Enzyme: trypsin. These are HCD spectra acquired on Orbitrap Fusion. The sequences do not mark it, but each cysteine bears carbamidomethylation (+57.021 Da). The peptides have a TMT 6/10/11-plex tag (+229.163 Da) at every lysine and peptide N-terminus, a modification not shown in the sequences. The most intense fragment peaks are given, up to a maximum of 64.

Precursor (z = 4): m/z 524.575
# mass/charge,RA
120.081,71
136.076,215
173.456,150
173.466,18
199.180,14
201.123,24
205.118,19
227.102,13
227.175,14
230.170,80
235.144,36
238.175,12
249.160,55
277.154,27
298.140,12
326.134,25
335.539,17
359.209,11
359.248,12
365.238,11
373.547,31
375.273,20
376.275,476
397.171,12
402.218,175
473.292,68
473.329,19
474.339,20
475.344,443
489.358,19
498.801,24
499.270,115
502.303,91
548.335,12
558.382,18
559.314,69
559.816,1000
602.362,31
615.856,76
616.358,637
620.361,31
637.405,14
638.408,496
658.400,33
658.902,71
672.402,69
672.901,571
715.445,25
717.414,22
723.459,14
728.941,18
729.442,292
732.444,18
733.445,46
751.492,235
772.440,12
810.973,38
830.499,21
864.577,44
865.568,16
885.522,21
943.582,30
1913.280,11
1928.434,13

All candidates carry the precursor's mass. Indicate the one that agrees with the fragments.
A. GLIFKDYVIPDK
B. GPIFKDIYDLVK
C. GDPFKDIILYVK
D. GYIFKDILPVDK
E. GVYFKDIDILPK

Choice C, GDPFKDIILYVK.

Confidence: secure
Labelled peaks: imm. F (120.081); imm. Y (136.076); int(II-CO) (199.180); int(II) (227.175); whole tag (230.170); y2 2+ (238.175); int(LY-CO) (249.160); int(LY) (277.154); y1-NH3 (359.248); y1 (376.275); b2 (402.218); int(KD) (473.292); y2 (475.344); b3 (499.270); b5 2+ (502.303); b6 2+ (559.816); b7 2+ (616.358); int(FKD) (620.361); y3 (638.408); b8 2+ (672.901); int(DPFK) (717.414); b9 2+ (729.442); int(FKDI) (733.445); y4 (751.492); b10 2+ (810.973); int(PFKDI) (830.499); y5 (864.577); int(PFKDII) (943.582)